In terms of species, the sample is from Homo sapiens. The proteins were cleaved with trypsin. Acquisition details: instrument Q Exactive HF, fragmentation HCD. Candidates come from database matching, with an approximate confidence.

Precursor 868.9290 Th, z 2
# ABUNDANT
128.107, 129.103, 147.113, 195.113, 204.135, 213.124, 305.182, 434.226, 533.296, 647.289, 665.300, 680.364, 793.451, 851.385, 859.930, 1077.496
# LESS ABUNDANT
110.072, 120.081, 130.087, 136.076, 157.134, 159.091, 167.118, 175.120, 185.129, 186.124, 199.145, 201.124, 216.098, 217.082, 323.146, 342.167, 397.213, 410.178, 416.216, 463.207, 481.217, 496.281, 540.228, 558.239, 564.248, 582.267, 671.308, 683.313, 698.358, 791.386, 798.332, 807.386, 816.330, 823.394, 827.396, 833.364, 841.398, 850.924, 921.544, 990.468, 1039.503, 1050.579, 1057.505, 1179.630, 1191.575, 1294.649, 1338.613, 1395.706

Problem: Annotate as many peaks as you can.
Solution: {"imm F": 120.081, "a1": 128.107, "y1-H2O": 129.103, "y1-NH3": 130.087, "y1": 147.113, "a2": 185.129, "y2-H2O": 186.124, "b2-H2O": 195.113, "y2": 204.135, "b2": 213.124, "TD internal": 217.082, "y3": 305.182, "b3": 342.167, "y4-H2O": 416.216, "y4": 434.226, "y5": 533.296, "b5-H2O": 540.228, "b5": 558.239, "y6": 680.364, "y12^2": 698.358, "y14^2": 791.386, "y7": 793.451, "b7": 816.330, "precursor-H2O^2": 859.930, "y8": 921.544, "b9-H2O": 1039.503, "y9": 1050.579, "b9": 1057.505, "y10": 1179.630, "y11": 1294.649, "y12": 1395.706}

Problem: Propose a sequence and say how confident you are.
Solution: [Acetyl]-LGETDEEKLFVETGK (85%)